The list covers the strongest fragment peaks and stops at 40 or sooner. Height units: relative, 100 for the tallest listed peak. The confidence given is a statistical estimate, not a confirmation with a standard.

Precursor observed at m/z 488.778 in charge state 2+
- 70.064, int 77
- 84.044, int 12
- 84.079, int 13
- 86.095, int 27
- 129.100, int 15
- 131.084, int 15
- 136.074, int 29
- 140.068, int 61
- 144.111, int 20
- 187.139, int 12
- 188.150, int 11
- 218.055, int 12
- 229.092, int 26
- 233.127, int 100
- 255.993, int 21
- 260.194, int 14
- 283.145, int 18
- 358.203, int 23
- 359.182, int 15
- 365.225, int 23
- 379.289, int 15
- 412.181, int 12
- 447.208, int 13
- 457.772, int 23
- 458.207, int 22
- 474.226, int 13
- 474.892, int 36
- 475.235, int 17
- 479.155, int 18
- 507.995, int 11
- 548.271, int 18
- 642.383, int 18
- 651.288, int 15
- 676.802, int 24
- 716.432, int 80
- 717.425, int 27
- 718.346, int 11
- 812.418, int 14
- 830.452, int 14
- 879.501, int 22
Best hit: PYGQTAVLK (fairly confident, 95%)
PTMs: none
Theoretical neutral mass: 975.5389 Da
Bonds covered: 4 of 8
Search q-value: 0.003
Source protein: Small ribosomal subunit protein uS2 (L484_020343, W9RN56)
Residues: 79-87
Peak labels:
260.19 → y(2)
716.43 → y(7)
879.50 → y(8)
830.45 → b(8)
642.38 → y(6)-NH3
812.42 → b(8)-H2O
233.13 → a(2)
70.06 → imm(P)
84.04 → imm(Q-NH3)
84.08 → imm(K-NH3)
86.10 → imm(L/I)
136.07 → imm(Y)

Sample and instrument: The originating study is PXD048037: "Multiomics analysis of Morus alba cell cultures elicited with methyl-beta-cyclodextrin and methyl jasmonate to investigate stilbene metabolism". Sample from Morus alba. Conditions of this sample: material: suspension culture cells; extract: total protein, phenol extraction, tryptic digest. Protease used: trypsin. Instrument: 6550 iFunnel Q-TOF LC/MS (fragmentation by CID).